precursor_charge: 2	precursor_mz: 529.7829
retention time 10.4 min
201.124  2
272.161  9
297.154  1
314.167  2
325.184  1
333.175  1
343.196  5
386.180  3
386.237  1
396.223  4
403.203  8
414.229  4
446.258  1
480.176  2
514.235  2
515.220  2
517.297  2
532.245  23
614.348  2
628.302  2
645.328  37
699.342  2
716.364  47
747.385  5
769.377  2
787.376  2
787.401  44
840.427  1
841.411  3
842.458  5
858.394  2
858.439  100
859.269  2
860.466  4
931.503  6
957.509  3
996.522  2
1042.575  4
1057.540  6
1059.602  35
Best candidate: SIAAALGEGNR (0.75)
Neutral mass: 1057.551 Da
Peak annotations: 532.245: y5+; 645.328: y6+; 716.364: y7+; 787.401: y8+; 858.439: y9+; 201.124: b2+; 272.161: b3+; 343.196: b4+; 414.229: b5+; 514.235: y5-H2O+; 515.220: y5-NH3+; 628.302: y6-NH3+; 699.342: y7-NH3+; 840.427: y9-H2O+; 841.411: y9-NH3+; 325.184: b4-H2O+; 396.223: b5-H2O+; 386.237: a5+

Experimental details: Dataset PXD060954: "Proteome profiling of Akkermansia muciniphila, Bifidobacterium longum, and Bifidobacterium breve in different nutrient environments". Organism: Akkermansia muciniphila ATCC BAA-835. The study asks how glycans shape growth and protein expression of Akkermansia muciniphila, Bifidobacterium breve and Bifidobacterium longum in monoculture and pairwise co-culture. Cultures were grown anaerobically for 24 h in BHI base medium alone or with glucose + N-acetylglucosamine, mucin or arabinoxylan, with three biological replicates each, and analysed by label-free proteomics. Cell pellets lysed in 8 M urea, reduced, FASP alkylation and trypsin digestion, C18 ZipTip desalting; nanoElute C18 (25 cm Aurora) separation on a timsTOF Pro in positive DDA-PASEF mode; spectral counting (NSAF) quantification. The sample: strain: ATCC BAA-835; treatment: monoculture; medium: BHI base medium; material: cell pellet; time: 24 h. Protease for the digest: trypsin. Instrument of acquisition: timsTOF Pro.